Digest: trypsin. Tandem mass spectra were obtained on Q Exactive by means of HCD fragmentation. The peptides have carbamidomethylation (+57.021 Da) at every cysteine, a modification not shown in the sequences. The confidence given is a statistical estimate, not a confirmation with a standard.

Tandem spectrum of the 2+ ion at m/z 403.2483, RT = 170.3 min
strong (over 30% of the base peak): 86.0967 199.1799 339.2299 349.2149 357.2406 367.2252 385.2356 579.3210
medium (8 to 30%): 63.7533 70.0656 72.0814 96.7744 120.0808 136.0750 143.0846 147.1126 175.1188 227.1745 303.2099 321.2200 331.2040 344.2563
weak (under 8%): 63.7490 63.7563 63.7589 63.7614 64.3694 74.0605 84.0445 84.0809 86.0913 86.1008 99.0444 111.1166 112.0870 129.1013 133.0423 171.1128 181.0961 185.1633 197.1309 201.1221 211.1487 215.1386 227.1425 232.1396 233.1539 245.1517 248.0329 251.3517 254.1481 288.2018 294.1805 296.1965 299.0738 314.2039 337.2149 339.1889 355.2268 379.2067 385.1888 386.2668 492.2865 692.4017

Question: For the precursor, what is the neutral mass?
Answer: 804.482 Da, calculated as (m/z − 1.00728) × 2.

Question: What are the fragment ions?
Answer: 86.0967 (imm L/I) | 112.0870 (imm R-17) | 120.0808 (imm F) | 175.1188 (y1) | 199.1799 (a2) | 227.1745 (b2) | 232.1396 (y2) | 296.1965 (b3-18) | 314.2039 (b3) | 379.2067 (y3) | 492.2865 (y4) | 579.3210 (y5) | 692.4017 (y6)

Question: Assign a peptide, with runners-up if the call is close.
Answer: LLSIFGR, probability 99%

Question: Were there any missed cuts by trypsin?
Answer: There are none.

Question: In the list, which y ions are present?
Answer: y1, y2, y3, y4, y5 and y6.